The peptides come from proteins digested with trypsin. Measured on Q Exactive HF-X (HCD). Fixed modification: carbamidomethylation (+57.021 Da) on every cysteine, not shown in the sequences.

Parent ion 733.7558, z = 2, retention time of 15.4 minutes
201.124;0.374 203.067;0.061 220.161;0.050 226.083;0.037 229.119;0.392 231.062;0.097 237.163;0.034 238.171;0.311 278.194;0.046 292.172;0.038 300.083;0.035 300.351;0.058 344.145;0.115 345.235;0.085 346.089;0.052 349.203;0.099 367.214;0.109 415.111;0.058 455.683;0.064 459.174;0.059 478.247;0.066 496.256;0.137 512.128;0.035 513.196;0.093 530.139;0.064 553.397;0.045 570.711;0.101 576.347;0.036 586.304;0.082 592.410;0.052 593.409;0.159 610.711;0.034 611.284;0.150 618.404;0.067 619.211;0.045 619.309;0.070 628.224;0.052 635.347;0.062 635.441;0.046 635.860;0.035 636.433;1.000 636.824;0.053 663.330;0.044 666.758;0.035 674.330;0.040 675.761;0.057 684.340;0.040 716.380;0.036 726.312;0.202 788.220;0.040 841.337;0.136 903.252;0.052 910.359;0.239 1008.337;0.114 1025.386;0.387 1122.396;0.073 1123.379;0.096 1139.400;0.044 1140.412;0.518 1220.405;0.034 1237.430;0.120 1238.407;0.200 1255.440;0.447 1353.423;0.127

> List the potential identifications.
LDDDS[+79.9663]DDDEESK[+4.0251] - 99%

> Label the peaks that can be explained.
238.17 y2, 367.21 y3, 496.26 y4, 611.28 y5, 726.31 y6, 841.34 y7, 1008.34 y8, 1353.42 y11, 229.12 b2, 344.15 b3, 459.17 b4, 220.16 y2-H2O, 349.20 y3-H2O, 478.25 y4-H2O, 910.36 y8-H3PO4, 455.68 y8-H3PO4++, 1025.39 y9-H3PO4, 513.20 y9-H3PO4++, 1140.41 y10-H3PO4, 570.71 y10-H3PO4++, 1255.44 y11-H3PO4, 628.22 y11-H3PO4++, 201.12 a2, 203.07 internal DD-CO, 231.06 internal DD, 346.09 internal DDD

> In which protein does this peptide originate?
Splicing factor, suppressor of white-apricot homolog (SFSWAP, Q12872), residues 600 to 611.

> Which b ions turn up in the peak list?
b2, b3 and b4.